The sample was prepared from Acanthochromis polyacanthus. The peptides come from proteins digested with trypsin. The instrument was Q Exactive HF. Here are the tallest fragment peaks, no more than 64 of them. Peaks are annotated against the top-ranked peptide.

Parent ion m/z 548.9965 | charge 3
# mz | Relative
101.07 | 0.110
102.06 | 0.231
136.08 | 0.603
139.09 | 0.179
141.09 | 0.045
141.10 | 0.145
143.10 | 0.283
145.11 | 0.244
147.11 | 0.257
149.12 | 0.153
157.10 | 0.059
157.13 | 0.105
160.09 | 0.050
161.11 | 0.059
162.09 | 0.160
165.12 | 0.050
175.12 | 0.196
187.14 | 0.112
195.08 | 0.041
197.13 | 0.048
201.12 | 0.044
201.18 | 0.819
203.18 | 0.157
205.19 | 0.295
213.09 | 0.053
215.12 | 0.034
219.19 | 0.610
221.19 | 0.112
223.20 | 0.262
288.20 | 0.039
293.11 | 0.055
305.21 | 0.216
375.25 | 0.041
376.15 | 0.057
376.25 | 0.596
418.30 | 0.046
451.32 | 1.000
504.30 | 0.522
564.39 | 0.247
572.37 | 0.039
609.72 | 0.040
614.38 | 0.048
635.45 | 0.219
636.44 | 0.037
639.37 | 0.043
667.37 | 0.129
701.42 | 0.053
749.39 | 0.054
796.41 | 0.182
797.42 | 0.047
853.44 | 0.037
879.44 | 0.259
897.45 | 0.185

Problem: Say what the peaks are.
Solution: [(451.32, "y(1)"), (564.39, "y(2)"), (376.25, "b(1)"), (504.30, "b(2)"), (667.37, "b(3)"), (796.41, "b(4)"), (897.45, "b(5)"), (879.44, "b(5)-H2O"), (639.37, "a(3)"), (293.11, "int. YE"), (101.07, "immonium Q"), (102.06, "immonium E"), (136.08, "immonium Y"), (305.21, "tag ion")]

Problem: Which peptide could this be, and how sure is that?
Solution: [+304.2054]-AQYETIALK[+304.2054] (0.99)

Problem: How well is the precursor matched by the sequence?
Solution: By calculation the m/z is 548.9975, which means an error of -1.9 ppm.